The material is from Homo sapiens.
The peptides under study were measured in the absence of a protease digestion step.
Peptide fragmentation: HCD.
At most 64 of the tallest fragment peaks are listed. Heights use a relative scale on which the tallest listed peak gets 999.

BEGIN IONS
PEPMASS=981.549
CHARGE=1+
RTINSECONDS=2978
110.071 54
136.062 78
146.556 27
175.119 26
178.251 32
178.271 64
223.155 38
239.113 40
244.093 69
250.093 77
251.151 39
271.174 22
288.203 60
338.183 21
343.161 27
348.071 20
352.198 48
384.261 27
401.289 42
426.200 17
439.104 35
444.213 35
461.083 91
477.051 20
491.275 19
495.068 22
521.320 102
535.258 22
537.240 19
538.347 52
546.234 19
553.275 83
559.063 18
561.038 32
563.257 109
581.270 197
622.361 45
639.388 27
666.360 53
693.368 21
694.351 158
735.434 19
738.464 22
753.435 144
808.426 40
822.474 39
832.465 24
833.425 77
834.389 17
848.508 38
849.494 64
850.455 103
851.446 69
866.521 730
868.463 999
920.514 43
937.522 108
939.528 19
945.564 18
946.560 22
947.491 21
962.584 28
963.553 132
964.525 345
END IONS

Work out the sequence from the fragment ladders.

The neutral mass is 980.542 Da for the 1+ precursor at m/z 981.549.

From the C-terminus, the y series, with water plus one proton (19.018) as its origin:
y2 288.203: +269.185 = possibly L/I + R
y3 401.289: +113.086 = L/I
y4 538.347: +137.058 = H
y5 639.388: +101.041 = T
y6 738.464: +99.076 = V
y7 866.521: +128.057 = Q
Step from the last y ion to MH+: 115.03 = D

b series | from N-terminus | start H+ (1.007):
b2 244.093: +243.086 = possibly D + Q, or E + N, or G + W
b3 343.161: +99.068 = V
b4 444.213: +101.052 = T
b5 581.270: +137.057 = H
b6 694.351: +113.081 = L/I
b7 850.455: +156.104 = R
From the final b ion to the full peptide (MH+, water subtracted): 113.08 = L/I

The matched peptide is DQVTHIRI, calculated mass 980.540 Da. These steps cannot tell L from I.

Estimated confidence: very high, 99%
Peak identities:
288.203: y2
401.289: y3
538.347: y4
639.388: y5
738.464: y6
866.521: y7
244.093: b2
343.161: b3
444.213: b4
581.270: b5
694.351: b6
850.455: b7
521.320: y4-NH3
622.361: y5-NH3
848.508: y7-H2O
849.494: y7-NH3
426.200: b4-H2O
563.257: b5-H2O
833.425: b7-NH3
553.275: a5
666.360: a6
964.525: parent-NH3
223.155: int HI-CO
239.113: int TH
251.151: int HI
338.183: int VTH
352.198: int THI
110.071: imm H